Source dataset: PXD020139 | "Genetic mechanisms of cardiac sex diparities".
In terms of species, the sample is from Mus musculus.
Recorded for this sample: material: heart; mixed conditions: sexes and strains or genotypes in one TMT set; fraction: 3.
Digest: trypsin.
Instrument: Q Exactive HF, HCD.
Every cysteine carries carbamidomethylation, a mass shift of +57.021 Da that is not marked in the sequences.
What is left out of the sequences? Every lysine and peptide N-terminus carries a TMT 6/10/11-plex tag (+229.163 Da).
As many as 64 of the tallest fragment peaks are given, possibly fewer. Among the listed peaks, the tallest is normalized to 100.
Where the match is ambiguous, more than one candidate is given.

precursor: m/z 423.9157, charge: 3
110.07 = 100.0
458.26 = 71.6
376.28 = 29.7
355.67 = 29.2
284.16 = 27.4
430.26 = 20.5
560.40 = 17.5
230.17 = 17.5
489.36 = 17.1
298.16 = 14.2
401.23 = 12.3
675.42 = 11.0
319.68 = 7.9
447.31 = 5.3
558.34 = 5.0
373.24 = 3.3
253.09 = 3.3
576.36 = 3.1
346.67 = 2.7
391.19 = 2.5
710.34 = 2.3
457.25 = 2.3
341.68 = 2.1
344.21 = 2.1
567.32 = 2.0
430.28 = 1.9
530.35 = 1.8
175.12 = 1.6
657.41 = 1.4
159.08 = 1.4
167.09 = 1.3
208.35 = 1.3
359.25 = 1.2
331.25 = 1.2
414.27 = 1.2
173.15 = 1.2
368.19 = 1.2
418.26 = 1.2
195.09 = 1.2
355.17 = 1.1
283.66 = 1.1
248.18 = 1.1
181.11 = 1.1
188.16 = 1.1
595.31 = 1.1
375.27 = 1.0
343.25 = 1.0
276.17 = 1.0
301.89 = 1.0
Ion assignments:
* 110.07 = immonium H
* 458.26 = b4+
* 376.28 = y1+
* 355.67 = b6++
* 430.26 = a4+
* 560.40 = y3+
* 230.17 = whole tag
* 489.36 = y2+
* 298.16 = b5++
* 401.23 = b3+
* 675.42 = y4+
* 373.24 = a3+
* 253.09 = internal-HD
* 346.67 = b6-H2O++
* 391.19 = b7++
* 710.34 = b6+
* 344.21 = b2+
* 567.32 = a5+
* 657.41 = y4-H2O+
* 167.09 = internal-GH-CO
* 359.25 = y1-NH3+
* 195.09 = internal-GH
* 595.31 = b5+
Likeliest peptide: GGGGHDALK
Assignment confidence: 0.99
Modifications: only the fixed ones
Precursor error: +0.8 ppm
Explained intensity: 83%
Cleavages seen: 7 of 8
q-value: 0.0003
Protein: Fibrillin-1 (Fbn1, Q61554)
Taxon: Mus musculus
Measured neutral mass: 1268.725 Da
Stretches of unproven order: G1-G2